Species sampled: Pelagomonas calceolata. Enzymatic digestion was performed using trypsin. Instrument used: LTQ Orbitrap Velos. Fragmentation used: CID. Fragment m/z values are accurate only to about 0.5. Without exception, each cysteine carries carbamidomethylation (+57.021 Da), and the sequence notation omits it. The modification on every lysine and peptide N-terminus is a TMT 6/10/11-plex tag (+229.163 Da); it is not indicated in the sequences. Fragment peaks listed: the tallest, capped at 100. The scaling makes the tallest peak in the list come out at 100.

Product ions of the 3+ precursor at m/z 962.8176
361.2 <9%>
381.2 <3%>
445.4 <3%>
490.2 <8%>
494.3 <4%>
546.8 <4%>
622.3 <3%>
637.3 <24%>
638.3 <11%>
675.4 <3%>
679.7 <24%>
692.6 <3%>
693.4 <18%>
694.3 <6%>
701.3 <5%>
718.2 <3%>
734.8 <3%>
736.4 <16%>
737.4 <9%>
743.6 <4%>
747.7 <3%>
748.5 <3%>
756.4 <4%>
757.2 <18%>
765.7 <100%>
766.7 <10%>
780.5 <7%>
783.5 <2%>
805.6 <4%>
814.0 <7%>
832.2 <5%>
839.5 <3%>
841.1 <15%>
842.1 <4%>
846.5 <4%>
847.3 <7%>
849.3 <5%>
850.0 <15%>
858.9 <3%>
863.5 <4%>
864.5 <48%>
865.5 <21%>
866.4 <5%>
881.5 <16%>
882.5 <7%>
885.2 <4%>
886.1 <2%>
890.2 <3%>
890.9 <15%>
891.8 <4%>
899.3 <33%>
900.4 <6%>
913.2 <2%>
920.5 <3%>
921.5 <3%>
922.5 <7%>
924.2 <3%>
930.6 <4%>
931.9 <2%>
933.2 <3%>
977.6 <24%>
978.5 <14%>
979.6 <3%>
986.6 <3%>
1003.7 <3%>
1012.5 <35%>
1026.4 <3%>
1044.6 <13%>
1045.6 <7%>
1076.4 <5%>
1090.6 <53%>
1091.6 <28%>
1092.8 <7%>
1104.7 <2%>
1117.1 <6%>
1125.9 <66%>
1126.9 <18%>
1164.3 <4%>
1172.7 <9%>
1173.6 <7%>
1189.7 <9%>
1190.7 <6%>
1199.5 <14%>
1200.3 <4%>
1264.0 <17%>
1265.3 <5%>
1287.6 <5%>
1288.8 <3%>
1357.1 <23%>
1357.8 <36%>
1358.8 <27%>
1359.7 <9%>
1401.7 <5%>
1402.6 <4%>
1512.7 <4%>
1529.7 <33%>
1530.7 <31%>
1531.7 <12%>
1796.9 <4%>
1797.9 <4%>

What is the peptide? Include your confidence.
SQTFSTYQDNQPAVLIQVFEGER (99%)

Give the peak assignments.
y3 (361.2), b2 (445.4), y4 (490.2), y5 (637.3), y5 M+1 (638.3), b4-H2O (675.4), y12^2+ (679.7), b4 (693.4), b4 M+1 (694.3), y6 (736.4), y6 M+1 (737.4), y13^2+ (743.6), b11-H2O^2+ (756.4), b11^2+ (765.7), b5 (780.5), b12^2+ (814.0), y7-H2O (846.5), b6-H2O (863.5), y7 (864.5), y7 M+1 (865.5), b6 (881.5), b6 M+1 (882.5), b14^2+ (899.3), y8 (977.6), y8 M+1 (978.5), b16^2+ (1012.5), b7 (1044.6), b7 M+1 (1045.6), y9 (1090.6), y9 M+1 (1091.6), b18^2+ (1125.9), b8 or y10-NH3 (1172.7), y10 (1189.7), y10 M+1 (1190.7), b19^2+ (1199.5), b20^2+ (1264.0), b9 (1287.6), b9 M+1 (1288.8), b22^2+ (1357.1), y12 (1357.8), y12 M+1 (1358.8), b10 (1401.7), b10 M+1 (1402.6), b11 (1529.7), b11 M+1 (1530.7), b14 (1796.9), b14 M+1 (1797.9)

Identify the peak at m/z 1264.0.
The signal at m/z 1264.0 corresponds to b20^2+, namely the first 20 residues (SQTFSTYQDNQPAVLIQVFE), charge 2+.

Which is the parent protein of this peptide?
Endoplasmic reticulum chaperone BIP (PECAL_1P02760, A0A8J2S8D5), residues 444 to 466.

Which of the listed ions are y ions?
y3, y4, y5, y6, y7, y8, y9, y10, y12 and y13.

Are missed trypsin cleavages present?
Count: 0.